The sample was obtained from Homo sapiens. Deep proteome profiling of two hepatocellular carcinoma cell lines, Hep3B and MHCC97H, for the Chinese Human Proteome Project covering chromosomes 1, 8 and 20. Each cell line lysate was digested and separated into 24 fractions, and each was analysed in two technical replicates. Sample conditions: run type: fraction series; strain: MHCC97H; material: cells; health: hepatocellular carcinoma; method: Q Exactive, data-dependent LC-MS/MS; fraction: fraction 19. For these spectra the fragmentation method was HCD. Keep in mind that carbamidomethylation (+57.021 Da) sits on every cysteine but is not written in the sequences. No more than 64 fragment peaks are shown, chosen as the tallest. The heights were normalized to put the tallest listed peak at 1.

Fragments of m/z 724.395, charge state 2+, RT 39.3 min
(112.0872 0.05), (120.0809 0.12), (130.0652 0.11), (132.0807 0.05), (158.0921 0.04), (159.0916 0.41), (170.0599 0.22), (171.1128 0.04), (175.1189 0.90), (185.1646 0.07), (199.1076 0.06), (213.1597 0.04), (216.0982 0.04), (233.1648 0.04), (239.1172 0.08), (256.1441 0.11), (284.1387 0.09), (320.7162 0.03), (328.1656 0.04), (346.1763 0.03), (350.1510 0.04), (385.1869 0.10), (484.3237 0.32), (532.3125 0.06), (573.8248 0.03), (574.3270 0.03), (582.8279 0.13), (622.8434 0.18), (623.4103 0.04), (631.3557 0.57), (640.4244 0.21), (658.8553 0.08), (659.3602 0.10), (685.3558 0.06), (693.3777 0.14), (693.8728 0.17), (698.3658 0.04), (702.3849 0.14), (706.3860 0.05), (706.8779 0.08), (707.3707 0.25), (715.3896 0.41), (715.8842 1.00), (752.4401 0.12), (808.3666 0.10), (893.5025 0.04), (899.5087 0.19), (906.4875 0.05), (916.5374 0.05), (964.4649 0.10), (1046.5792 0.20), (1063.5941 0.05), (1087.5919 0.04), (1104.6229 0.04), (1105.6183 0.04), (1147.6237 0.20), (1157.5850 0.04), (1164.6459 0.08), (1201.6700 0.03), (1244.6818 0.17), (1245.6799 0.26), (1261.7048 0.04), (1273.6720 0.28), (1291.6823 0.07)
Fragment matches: 175.1189 is y1 +R, 484.3237 is y4 +PLV, 640.4244 is y5 +R, 320.7162 is y5^2+, 916.5374 is y7 +FE, 1063.5941 is y8 +F, 1164.6459 is y9 +T, 582.8279 is y9^2+, 1261.7048 is y10 +P, 631.3557 is y10^2+, 284.1387 is b2 +WP, 385.1869 is b3 +T, 808.3666 is b6 +FFE, 964.4649 is b7 +R, 1273.6720 is b10 +PLV, 158.0921 is y1-17, 752.4401 is y6-17, 899.5087 is y7-17, 1046.5792 is y8-17, 1147.6237 is y9-17, 573.8248 is y9-18^2+, 1244.6818 is y10-17, 622.8434 is y10-17^2+, 1157.5850 is b9-17, 256.1441 is a2, 1245.6799 is a10, 715.3896 is precursor-18^2+, 715.8842 is precursor-17^2+, 171.1128 is internal PT-28, 185.1646 is internal LV-28, 199.1076 is internal PT, 213.1597 is internal LV, 328.1656 is internal PTF-18, 346.1763 is internal PTF, 112.0872 is immonium R-17, 120.0809 is immonium F, 159.0916 is immonium W, 574.3270 is y9-18^2+ isotope
Assignment: WPTFFERPLVR (near certain, 99%)
Molecular formula: C71H102N18O15 | Observed mass: 1446.775 Da | Residues whose order the peaks leave open: F5-E6, P8-V10